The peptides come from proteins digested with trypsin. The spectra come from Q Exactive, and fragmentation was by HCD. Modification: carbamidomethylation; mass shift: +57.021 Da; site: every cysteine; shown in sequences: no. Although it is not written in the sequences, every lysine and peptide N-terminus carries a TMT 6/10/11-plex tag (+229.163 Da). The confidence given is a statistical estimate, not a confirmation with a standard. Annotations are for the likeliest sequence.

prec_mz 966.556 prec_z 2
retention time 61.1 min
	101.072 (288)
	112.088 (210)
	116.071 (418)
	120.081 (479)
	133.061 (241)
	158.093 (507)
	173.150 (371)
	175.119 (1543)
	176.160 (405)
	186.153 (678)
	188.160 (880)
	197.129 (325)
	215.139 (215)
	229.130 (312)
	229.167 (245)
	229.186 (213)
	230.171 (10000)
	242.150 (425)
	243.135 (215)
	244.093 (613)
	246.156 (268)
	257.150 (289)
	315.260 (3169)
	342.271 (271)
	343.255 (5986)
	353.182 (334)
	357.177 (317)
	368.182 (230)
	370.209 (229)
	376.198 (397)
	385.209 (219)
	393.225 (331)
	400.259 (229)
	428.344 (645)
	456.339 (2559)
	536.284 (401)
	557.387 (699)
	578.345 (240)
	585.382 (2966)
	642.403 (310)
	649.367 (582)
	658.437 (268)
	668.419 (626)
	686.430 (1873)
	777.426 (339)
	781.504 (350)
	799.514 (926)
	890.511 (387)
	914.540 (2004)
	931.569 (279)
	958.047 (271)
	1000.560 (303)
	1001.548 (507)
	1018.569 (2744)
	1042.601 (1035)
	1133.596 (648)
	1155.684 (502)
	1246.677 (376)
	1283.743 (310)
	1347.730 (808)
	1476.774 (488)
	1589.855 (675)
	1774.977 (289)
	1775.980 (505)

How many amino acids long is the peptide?
Its length is 14 residues.

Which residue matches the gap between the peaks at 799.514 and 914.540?
Gap 115.026: aspartate (D), residue mass 115.027.

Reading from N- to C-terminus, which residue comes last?
That is arginine (R).

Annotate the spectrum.
230.17 tag ion; 343.26 b1; 315.26 a1; 585.38 b3; 1018.57 y8; 456.34 b2; 914.54 b6; 686.43 b4; 175.12 y1; 1042.60 b7; 799.51 b5; 1347.73 y11; 557.39 a3; 1589.86 y13; 1133.60 y9; 428.34 a2; 668.42 b4-H2O; 244.09 internal DQ; 649.37 y5; 1001.55 y8-NH3; 158.09 y1-NH3; 1155.68 b8; 1476.77 y12; 120.08 F immonium; 242.15 internal QL; 536.28 y4; 376.20 y3-NH3; 890.51 y7; 1246.68 y10; 781.50 b5-H2O; 777.43 y6; 393.23 y3; 197.13 internal TI-H2O; 357.18 internal IDQ; 229.13 y2-NH3; 1283.74 b9; 1000.56 y8-H2O; 257.15 internal LE[Methyl]; 101.07 Q immonium; 958.05 prec-NH3^2; 658.44 a4; 246.16 y2; 370.21 internal QLQ; 385.21 internal QLE[Methyl]; 215.14 internal TI; 243.14 internal LE; 112.09 R-NH3 immonium

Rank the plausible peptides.
LLETIDQLQLE[Methyl]FAR (prob. 90%)

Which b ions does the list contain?
b1, b2, b3, b4, b5, b6, b7, b8 and b9.

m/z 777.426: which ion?
What appears at m/z 777.426 is y6, namely the last 6 residues (QLEFAR), charge 1+.